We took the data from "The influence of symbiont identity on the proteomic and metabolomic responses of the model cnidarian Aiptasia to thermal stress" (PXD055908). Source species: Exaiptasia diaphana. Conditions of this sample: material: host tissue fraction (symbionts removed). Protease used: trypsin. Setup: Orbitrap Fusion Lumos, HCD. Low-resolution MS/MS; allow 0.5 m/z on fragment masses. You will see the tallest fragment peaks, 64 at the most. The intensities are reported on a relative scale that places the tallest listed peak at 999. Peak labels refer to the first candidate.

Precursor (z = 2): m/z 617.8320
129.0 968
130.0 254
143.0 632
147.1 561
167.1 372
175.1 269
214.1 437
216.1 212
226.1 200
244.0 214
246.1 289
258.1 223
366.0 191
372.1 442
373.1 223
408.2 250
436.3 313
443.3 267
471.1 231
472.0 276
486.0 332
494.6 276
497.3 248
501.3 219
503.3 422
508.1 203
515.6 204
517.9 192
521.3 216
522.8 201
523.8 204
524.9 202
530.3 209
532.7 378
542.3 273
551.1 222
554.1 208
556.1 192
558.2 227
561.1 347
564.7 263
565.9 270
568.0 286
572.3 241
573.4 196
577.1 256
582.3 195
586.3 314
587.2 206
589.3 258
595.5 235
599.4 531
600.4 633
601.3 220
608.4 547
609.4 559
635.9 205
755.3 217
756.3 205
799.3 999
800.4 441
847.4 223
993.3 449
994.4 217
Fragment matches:
- y1-H2O, 129.0
- a1, 143.0
- y1, 147.1
- a2, 214.1
- a4, 408.2
- b4, 436.3
- y9^2, 497.3
- y10^2, 532.7
- y5, 589.3
- parent-H2O^2, 608.4
- y7, 799.3
- y7 isotope, 800.4
- y9, 993.3
- y9 isotope, 994.4
Suggested sequence: [+57.0215]-IAGHPLAQNEK - 60%; else IAGH[+57.0215]PLAQNEK - 5%
Observed mass: 1233.649 Da